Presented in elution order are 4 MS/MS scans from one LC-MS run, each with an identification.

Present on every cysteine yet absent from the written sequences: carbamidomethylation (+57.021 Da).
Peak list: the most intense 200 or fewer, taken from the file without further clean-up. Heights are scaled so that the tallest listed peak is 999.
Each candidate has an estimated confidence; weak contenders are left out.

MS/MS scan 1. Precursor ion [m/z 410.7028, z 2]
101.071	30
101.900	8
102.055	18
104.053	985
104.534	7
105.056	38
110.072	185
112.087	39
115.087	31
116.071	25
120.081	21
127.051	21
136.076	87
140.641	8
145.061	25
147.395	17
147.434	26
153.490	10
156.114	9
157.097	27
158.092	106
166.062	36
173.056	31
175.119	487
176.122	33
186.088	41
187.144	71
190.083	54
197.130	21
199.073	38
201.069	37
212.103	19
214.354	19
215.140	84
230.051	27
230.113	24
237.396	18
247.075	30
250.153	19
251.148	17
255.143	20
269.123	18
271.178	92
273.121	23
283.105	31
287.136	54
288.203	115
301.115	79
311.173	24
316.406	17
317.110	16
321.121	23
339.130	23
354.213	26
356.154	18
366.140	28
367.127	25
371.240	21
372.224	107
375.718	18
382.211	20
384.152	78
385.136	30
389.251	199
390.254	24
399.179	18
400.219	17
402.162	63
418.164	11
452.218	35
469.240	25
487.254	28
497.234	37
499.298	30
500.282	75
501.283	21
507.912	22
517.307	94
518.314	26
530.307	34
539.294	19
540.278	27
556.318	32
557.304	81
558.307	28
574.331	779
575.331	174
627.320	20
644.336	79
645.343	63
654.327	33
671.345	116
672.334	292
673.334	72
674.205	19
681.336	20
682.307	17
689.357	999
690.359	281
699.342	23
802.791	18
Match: MDGQTLR - 99%
Elemental formula: C32H57N11O12S
Intensity explained: 78%
Bond coverage: 6 of 6
Measured neutral mass: 819.391 Da
Interpreted peaks: {"101.071": "immonium Q", "104.053": "immonium M", "105.056": "immonium M M+1", "112.087": "immonium R-NH3", "145.061": "internal DG-CO", "158.092": "y_1-NH3+", "173.056": "internal DG", "175.119": "y_1+", "176.122": "y_1+ M+1", "186.088": "internal GQ", "187.144": "internal TL-CO", "197.130": "internal TL-H2O", "212.103": "internal QT-H2O", "215.140": "internal TL", "230.113": "internal QT", "247.075": "b_2+", "250.153": "y_4-H2O++", "269.123": "internal GQT-H2O", "271.178": "y_2-NH3+", "287.136": "internal GQT", "288.203": "y_2+", "301.115": "internal DGQ", "371.240": "y_3-H2O+", "372.224": "y_3-NH3+", "389.251": "y_3+", "390.254": "y_3+ M+1", "400.219": "internal GQTL", "402.162": "internal DGQT", "499.298": "y_4-H2O+", "500.282": "y_4-NH3+", "501.283": "y_4-NH3+ M+1", "517.307": "y_4+", "518.314": "y_4+ M+1", "556.318": "y_5-H2O+", "557.304": "y_5-NH3+", "558.307": "y_5-NH3+ M+1", "574.331": "y_5+", "575.331": "y_5+ M+1", "671.345": "y_6-H2O+", "672.334": "y_6-NH3+", "673.334": "y_6-NH3+ M+1", "689.357": "y_6+", "690.359": "y_6+ M+1"}

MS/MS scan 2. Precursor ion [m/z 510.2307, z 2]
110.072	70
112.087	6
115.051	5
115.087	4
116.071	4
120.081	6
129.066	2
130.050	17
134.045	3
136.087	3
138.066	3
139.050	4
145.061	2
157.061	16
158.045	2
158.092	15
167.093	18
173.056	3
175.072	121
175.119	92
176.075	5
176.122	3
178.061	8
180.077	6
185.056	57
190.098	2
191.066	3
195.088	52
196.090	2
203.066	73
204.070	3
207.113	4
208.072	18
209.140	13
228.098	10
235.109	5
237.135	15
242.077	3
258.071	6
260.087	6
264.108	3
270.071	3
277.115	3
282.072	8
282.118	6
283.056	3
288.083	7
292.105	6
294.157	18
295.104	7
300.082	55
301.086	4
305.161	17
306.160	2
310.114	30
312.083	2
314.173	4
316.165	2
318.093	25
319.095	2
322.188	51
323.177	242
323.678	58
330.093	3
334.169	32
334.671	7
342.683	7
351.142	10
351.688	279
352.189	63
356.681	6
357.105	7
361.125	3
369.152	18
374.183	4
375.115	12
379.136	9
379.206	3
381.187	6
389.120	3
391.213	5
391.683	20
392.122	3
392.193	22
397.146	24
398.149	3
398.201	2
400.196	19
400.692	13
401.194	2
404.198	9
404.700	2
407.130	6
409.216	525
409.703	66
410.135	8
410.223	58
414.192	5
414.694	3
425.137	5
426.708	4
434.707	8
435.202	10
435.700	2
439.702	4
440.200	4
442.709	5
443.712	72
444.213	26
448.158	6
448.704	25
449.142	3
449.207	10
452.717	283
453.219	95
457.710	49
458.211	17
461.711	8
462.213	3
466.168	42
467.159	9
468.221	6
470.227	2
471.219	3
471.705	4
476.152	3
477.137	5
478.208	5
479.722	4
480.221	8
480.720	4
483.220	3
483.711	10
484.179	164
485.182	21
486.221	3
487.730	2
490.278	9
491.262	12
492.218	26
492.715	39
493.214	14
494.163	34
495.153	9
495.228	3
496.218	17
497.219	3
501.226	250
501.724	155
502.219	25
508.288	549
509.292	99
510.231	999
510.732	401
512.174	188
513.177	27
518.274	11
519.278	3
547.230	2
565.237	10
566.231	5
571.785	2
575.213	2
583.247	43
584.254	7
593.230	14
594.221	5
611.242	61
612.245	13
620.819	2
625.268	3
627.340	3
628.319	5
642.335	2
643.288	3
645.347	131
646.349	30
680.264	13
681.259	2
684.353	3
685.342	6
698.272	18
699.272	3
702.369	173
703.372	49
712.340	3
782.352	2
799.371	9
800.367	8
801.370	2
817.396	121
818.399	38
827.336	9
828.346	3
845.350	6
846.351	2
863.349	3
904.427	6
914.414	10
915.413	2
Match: DSDGHVSFR - 99%
Elemental formula: C42H62N14O16
Intensity explained: 87%
Bond coverage: 8 of 8
Measured neutral mass: 1018.447 Da
Interpreted peaks: {"110.072": "immonium H", "112.087": "immonium R-NH3", "120.081": "immonium F", "145.061": "internal DG-CO", "158.092": "y_1-NH3+", "167.093": "internal GH-CO", "173.056": "internal DG", "175.072": "a_2+", "175.119": "y_1+", "176.075": "a_2+ M+1", "176.122": "y_1+ M+1", "185.056": "b_2-H2O+", "195.088": "internal GH", "196.090": "internal GH M+1", "203.066": "b_2+", "204.070": "b_2+ M+1", "207.113": "internal SF-CO", "209.140": "internal HV-CO", "235.109": "internal SF", "237.135": "internal HV", "242.077": "internal SDG-H2O", "260.087": "internal SDG", "294.157": "internal GHV", "300.082": "b_3-H2O+", "301.086": "b_3-H2O+ M+1", "305.161": "y_2-NH3+", "310.114": "internal DGH", "314.173": "y_5-H2O++", "318.093": "b_3+", "319.095": "b_3+ M+1", "322.188": "y_2+", "323.177": "y_5++", "323.678": "y_5++ M+1", "342.683": "y_6-H2O++", "351.688": "y_6++", "352.189": "y_6++ M+1", "357.105": "b_4-H2O+", "375.115": "b_4+", "381.187": "internal GHVS", "391.213": "y_3-H2O+", "392.193": "y_3-NH3+", "397.146": "internal SDGH", "398.149": "internal SDGH M+1", "400.196": "y_7-H2O++", "400.692": "y_7-NH3++", "401.194": "y_7-NH3++ M+1", "409.216": "y_3+", "410.223": "y_3+ M+1", "443.712": "y_8-H2O++", "444.213": "y_8-H2O++ M+1", "452.717": "y_8++", "453.219": "y_8++ M+1", "484.179": "a_5+", "485.182": "a_5+ M+1", "490.278": "y_4-H2O+", "491.262": "y_4-NH3+", "494.163": "b_5-H2O+", "501.226": "precursor-H2O++", "501.724": "precursor-H2O++ M+1", "508.288": "y_4+", "509.292": "y_4+ M+1", "510.231": "precursor++", "510.732": "precursor++ M+1", "512.174": "b_5+", "513.177": "b_5+ M+1", "583.247": "a_6+", "584.254": "a_6+ M+1", "593.230": "b_6-H2O+", "611.242": "b_6+", "612.245": "b_6+ M+1", "627.340": "y_5-H2O+", "628.319": "y_5-NH3+", "645.347": "y_5+", "646.349": "y_5+ M+1", "680.264": "b_7-H2O+", "684.353": "y_6-H2O+", "685.342": "y_6-NH3+", "698.272": "b_7+", "699.272": "b_7+ M+1", "702.369": "y_6+", "703.372": "y_6+ M+1", "817.396": "y_7+", "818.399": "y_7+ M+1", "827.336": "b_8-H2O+", "828.346": "b_8-H2O+ M+1", "845.350": "b_8+", "846.351": "b_8+ M+1", "904.427": "y_8+"}

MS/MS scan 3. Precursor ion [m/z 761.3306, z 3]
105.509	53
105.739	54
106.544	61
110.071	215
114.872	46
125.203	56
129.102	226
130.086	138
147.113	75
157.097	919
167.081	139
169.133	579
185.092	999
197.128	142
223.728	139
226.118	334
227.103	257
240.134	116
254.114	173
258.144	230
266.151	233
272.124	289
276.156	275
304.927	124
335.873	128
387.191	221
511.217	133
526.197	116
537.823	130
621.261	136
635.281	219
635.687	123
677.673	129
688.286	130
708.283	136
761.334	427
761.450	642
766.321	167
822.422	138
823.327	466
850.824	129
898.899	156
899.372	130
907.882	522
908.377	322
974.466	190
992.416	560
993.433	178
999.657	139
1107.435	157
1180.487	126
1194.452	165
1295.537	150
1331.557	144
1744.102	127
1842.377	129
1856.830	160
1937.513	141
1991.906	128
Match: SPSPVPQEEHSDPEMTEEEK - 99%
Elemental formula: C94H144N24O40S
Intensity explained: 62%
Bond coverage: 10 of 19
Measured neutral mass: 2280.970 Da
Interpreted peaks: {"110.071": "immonium H", "129.102": "y_1-H2O+", "130.086": "y_1-NH3+", "147.113": "y_1+", "157.097": "a_2+", "167.081": "b_2-H2O+", "169.133": "internal PV-CO", "185.092": "b_2+", "197.128": "internal PV", "226.118": "internal PQ", "227.103": "internal PE", "254.114": "b_3-H2O+", "258.144": "y_2-H2O+", "272.124": "b_3+", "276.156": "y_2+", "387.191": "y_3-H2O+", "621.261": "internal PQEEH", "635.281": "y_5+", "761.334": "precursor+++", "766.321": "y_6+", "850.824": "y_14-NH3++", "899.372": "y_15-NH3++", "907.882": "y_15++", "908.377": "y_15++ M+1", "992.416": "y_8+", "1107.435": "y_9+", "1331.557": "y_11+"}

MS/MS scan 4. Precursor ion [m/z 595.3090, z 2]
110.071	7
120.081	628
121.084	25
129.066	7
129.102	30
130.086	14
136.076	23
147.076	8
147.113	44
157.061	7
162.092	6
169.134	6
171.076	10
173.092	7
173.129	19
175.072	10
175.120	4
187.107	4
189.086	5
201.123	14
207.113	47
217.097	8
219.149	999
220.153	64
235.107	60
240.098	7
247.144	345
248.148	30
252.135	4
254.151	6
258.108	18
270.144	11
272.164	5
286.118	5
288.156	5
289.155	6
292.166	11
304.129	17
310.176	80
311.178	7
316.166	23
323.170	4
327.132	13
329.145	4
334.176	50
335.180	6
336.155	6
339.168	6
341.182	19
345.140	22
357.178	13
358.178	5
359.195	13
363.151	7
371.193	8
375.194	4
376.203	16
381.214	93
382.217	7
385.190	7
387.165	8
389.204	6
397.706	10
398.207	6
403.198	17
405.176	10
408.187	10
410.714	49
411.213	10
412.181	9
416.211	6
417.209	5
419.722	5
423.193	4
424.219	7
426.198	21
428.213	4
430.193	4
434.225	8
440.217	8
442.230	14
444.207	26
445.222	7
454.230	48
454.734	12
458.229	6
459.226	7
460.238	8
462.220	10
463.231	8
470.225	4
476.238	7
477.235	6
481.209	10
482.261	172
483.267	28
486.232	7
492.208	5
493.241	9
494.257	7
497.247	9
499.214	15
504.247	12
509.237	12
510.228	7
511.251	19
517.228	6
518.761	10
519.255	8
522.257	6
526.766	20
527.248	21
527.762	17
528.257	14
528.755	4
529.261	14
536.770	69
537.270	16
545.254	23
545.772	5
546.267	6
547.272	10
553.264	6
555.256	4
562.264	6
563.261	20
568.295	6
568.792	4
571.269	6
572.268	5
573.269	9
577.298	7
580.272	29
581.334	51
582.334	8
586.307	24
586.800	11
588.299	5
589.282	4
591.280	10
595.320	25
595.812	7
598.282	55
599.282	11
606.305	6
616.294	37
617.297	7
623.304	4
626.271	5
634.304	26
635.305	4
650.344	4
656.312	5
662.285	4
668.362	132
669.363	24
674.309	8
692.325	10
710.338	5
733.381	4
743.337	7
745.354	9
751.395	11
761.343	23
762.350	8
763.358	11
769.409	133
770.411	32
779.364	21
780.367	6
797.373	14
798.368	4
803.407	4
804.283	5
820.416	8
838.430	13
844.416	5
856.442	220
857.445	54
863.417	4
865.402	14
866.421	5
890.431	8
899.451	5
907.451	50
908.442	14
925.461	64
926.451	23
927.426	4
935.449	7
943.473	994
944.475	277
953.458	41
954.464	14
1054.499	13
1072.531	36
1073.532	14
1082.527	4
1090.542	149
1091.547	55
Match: VFSSTSVTAYK - 99%
Elemental formula: C54H84N12O18
Intensity explained: 79%
Bond coverage: 10 of 10
Measured neutral mass: 1188.603 Da
Interpreted peaks: {"120.081": "immonium F", "121.084": "immonium F M+1", "129.102": "y_1-H2O+", "130.086": "y_1-NH3+", "136.076": "immonium Y", "147.076": "internal SS-CO", "147.113": "y_1+", "157.061": "internal SS-H2O", "171.076": "internal ST-H2O", "173.092": "internal TA", "173.129": "internal VT-CO", "175.072": "internal SS", "187.107": "internal SV", "189.086": "internal ST", "201.123": "internal VT", "207.113": "internal FS-CO", "217.097": "internal FS-H2O", "219.149": "a_2+", "220.153": "a_2+ M+1", "235.107": "internal FS", "247.144": "b_2+", "248.148": "b_2+ M+1", "270.144": "internal TSV-H2O", "288.156": "internal TSV", "292.166": "y_2-H2O+", "310.176": "y_2+", "311.178": "y_2+ M+1", "316.166": "b_3-H2O+", "334.176": "b_3+", "335.180": "b_3+ M+1", "336.155": "internal TAY", "359.195": "internal SVTA", "363.151": "internal SSTS", "376.203": "y_7-H2O++", "381.214": "y_3+", "382.217": "y_3+ M+1", "389.204": "internal TSVT", "403.198": "b_4-H2O+", "419.722": "y_8-H2O++", "463.231": "y_9-H2O++", "482.261": "y_4+", "483.267": "y_4+ M+1", "504.247": "b_5-H2O+", "522.257": "b_5+", "536.770": "y_10-H2O++", "537.270": "y_10-H2O++ M+1", "545.772": "y_10++", "581.334": "y_5+", "582.334": "y_5+ M+1", "586.307": "precursor-H2O++", "586.800": "precursor-NH3++", "591.280": "b_6-H2O+", "668.362": "y_6+", "669.363": "y_6+ M+1", "751.395": "y_7-H2O+", "769.409": "y_7+", "770.411": "y_7+ M+1", "838.430": "y_8-H2O+", "856.442": "y_8+", "857.445": "y_8+ M+1", "925.461": "y_9-H2O+", "926.451": "y_9-NH3+", "943.473": "y_9+", "944.475": "y_9+ M+1", "1072.531": "y_10-H2O+", "1073.532": "y_10-H2O+ M+1", "1090.542": "y_10+", "1091.547": "y_10+ M+1"}

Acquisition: Sample details: run type: standard. Fragmentation type: HCD. The sample consists of synthetic peptides.